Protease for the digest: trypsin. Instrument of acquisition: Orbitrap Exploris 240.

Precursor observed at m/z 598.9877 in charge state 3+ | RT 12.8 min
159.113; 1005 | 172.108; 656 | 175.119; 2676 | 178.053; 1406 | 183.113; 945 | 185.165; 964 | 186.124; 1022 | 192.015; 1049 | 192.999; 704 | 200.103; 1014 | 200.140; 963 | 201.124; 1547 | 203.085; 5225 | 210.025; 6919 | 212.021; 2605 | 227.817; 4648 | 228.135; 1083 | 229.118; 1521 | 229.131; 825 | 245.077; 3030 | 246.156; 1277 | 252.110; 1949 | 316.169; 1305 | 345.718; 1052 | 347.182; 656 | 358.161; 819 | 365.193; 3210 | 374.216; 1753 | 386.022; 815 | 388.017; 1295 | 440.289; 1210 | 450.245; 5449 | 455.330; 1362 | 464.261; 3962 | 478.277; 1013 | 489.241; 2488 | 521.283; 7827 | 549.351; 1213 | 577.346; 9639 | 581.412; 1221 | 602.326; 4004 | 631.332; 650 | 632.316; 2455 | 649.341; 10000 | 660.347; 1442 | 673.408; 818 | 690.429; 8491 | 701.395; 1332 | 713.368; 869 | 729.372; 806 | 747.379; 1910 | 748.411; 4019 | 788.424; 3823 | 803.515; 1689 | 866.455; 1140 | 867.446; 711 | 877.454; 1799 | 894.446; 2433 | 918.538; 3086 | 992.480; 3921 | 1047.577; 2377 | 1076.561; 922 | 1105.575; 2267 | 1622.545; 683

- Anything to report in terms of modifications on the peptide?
  No, nothing to report.

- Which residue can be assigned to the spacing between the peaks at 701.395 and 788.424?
  Gap: 87.029 | Match: serine (S) | Residue mass: 87.032

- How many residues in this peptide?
  16 residues in total.

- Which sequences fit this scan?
  FRAGIDSFLSVLDAQR, 0.98

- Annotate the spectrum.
  175.119: y1, 374.216: y3, 489.241: y4, 602.326: y5, 701.395: y6, 788.424: y7, 660.347: b6, 747.379: b7, 894.446: b8, 729.372: b7-H2O, 1076.561: b10-H2O, 866.455: a8

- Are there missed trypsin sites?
  Cleavage did not occur after R2; the total is 1.

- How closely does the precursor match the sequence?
  m/z calculated: 598.9881. Resulting error: -0.6 ppm.

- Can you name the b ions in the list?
  b6, b7 and b8.